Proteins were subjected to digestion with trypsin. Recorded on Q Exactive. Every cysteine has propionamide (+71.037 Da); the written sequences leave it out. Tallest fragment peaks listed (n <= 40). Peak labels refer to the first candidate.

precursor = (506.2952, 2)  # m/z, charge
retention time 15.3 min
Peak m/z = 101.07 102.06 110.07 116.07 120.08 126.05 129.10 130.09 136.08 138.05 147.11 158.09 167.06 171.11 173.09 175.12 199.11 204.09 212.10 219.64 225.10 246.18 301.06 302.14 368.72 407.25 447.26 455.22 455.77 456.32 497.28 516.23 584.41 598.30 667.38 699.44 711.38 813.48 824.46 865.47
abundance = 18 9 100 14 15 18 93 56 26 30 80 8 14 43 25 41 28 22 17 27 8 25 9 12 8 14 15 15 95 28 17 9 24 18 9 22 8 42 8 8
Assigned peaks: y8++ 455.77; y1-H2O 129.10; y1 147.11; y1-NH3 130.09; a2 171.11; y7 813.48; y4 456.32; b2 199.11; y2 246.18; y5 584.41; y6 699.44; internal-PN 212.10; internal-PNDK 455.22; y8-NH3++ 447.26; y7++ 407.25; b8 865.47
Leading candidate: TPNDKPLVK (99%)
Modified residues: none | Calculated monoisotopic mass: 1010.5760 Da | Precursor mass error: -0.2 ppm | Share of listed intensity explained: 56% | Bonds covered: 7 of 8 | Measured neutral mass: 1010.576 Da